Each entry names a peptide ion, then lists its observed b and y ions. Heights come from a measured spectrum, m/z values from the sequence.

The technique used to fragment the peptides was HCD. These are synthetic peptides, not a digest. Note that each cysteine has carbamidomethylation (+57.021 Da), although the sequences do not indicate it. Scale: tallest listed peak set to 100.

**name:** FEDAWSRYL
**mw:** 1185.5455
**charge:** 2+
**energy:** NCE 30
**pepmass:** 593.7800
132.102; 2.0 y1+
277.118; 43.0 b2+
295.165; 5.0 y2+
362.692; 1.0 y5++
392.145; 32.0 b3+
446.701; 2.0 b7++
451.266; 6.0 y3+
463.182; 8.0 b4+
538.298; 43.0 y4+
649.262; 3.0 b5+
724.378; 50.0 y5+
795.415; 35.0 y6+
892.395; 8.0 b7+
910.442; 100.0 y7+
1039.484; 19.0 y8+

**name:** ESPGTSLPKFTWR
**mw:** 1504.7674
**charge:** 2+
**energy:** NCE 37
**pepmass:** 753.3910
175.119; 12.0 y1+
217.082; 2.0 b2+
361.198; 5.0 y2+
417.735; 7.0 y6++
462.246; 6.0 y3+
474.277; 3.0 y7++
517.793; 1.0 y8++
568.317; 3.0 y9++
596.827; 3.0 y10++
609.314; 9.0 y4+
645.354; 16.0 y11++
688.870; 2.0 y12++
737.409; 6.0 y5+
834.462; 100.0 y6+
947.546; 12.0 y7+
1034.578; 19.0 y8+
1135.626; 7.0 y9+
1192.647; 15.0 y10+
1289.700; 9.0 y11+

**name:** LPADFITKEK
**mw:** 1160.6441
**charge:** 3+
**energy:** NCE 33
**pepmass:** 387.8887
147.113; 37.0 y1+
211.144; 5.0 b2+
253.153; 4.0 y4++
276.155; 34.0 y2+
282.181; 1.0 b3+
383.229; 8.0 y6++
397.208; 10.0 b4+
404.250; 37.0 y3+
440.742; 6.0 y7++
476.261; 12.0 y8++
505.298; 100.0 y4+
524.787; 13.0 y9++
544.277; 13.0 b5+
618.382; 37.0 y5+
765.451; 21.0 y6+
880.477; 30.0 y7+
951.515; 32.0 y8+

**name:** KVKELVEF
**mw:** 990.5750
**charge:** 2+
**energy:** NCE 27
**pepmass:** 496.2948
166.086; 85.7 y1+
228.171; 8.6 b2+
295.129; 30.0 y2+
349.234; 7.1 b6++
356.266; 5.7 b3+
394.197; 4.3 y3+
413.755; 35.7 b7++
485.308; 5.7 b4+
507.281; 1.4 y4+
598.392; 20.0 b5+
636.324; 1.4 y5+
697.461; 100.0 b6+
764.419; 22.9 y6+
826.503; 54.3 b7+
863.487; 20.0 y7+

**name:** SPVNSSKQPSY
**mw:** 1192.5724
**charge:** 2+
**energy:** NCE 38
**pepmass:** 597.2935
182.081; 30.0 y1+
185.092; 100.0 b2+
269.113; 33.0 y2+
284.160; 21.0 b3+
366.166; 53.0 y3+
398.203; 16.0 b4+
463.241; 3.0 b9++
485.235; 8.0 b5+
494.225; 7.0 y4+
622.320; 6.0 y5+
700.362; 7.0 b7+
709.352; 5.0 y6+
796.384; 7.0 y7+
828.421; 13.0 b8+
910.427; 12.0 y8+
1009.495; 3.0 y9+

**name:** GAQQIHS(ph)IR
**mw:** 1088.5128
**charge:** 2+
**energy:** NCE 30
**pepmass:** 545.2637
129.066; 50.0 b2+
175.119; 92.0 y1+
257.124; 100.0 b3+
288.203; 80.0 y2+
385.183; 63.0 b4+
455.201; 38.0 y3+
481.234; 20.0 y7++
498.267; 28.0 b5+
516.753; 12.0 y8++
592.260; 55.0 y4+
635.326; 23.0 b6+
705.344; 58.0 y5+
833.403; 16.0 y6+
915.408; 12.0 b8+

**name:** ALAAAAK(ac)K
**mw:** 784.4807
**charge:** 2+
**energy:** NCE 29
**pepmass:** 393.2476
147.113; 9.0 y1+
185.128; 58.0 b2+
256.166; 18.0 b3+
301.187; 1.0 y6++
317.218; 31.0 y2+
327.203; 2.0 b4+
388.255; 21.0 y3+
459.293; 37.0 y4+
530.330; 40.0 y5+
601.367; 100.0 y6+
714.451; 3.0 y7+

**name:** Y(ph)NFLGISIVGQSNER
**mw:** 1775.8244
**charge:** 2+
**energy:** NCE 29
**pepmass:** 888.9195
175.119; 3.0 y1+
304.162; 1.0 y2+
358.080; 41.0 b2+
418.204; 2.0 y3+
505.148; 67.0 b3+
505.237; 11.0 y4+
618.232; 9.0 b4+
633.295; 6.0 y5+
636.849; 1.0 y12++
675.254; 15.0 b5+
690.317; 54.0 y6+
710.383; 1.0 y13++
788.338; 11.0 b6+
789.385; 45.0 y7+
875.370; 2.0 b7+
902.469; 19.0 y8+
988.454; 1.0 b8+
989.501; 100.0 y9+
1087.522; 2.0 b9+
1102.585; 16.0 y10+
1159.607; 82.0 y11+
1272.691; 22.0 y12+
1419.759; 3.0 y13+

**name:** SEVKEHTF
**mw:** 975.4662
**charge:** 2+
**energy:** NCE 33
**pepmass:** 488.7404
166.086; 35.0 y1+
217.082; 100.0 b2+
267.134; 38.0 y2+
316.150; 7.0 b3+
331.169; 5.0 y5++
355.677; 15.0 b6++
380.703; 16.0 y6++
404.193; 26.0 y3+
406.201; 29.0 b7++
533.235; 8.0 y4+
573.288; 6.0 b5+
661.330; 45.0 y5+
710.347; 26.0 b6+
760.399; 38.0 y6+
811.394; 7.0 b7+

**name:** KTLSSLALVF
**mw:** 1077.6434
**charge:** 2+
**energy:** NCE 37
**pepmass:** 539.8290
166.086; 96.0 y1+
230.150; 2.0 b2+
265.155; 36.0 y2+
315.695; 1.0 b6++
343.234; 4.0 b3+
351.213; 2.0 b7++
430.266; 4.0 b4+
517.298; 8.0 b5+
630.382; 29.0 b6+
701.419; 100.0 b7+
814.503; 68.0 b8+
913.572; 7.0 b9+

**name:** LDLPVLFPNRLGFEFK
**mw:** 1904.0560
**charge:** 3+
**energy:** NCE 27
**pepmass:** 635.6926
229.118; 14.0 b2+
294.181; 4.0 y2+
342.202; 6.0 b3+
538.324; 1.0 b5+
554.301; 6.0 y9++
627.835; 10.0 y10++
684.377; 17.0 y11++
733.911; 14.0 y12++
782.438; 100.0 y13++
838.980; 13.0 y14++
896.499; 9.0 y7+
1107.595; 6.0 y9+
1254.663; 2.0 y10+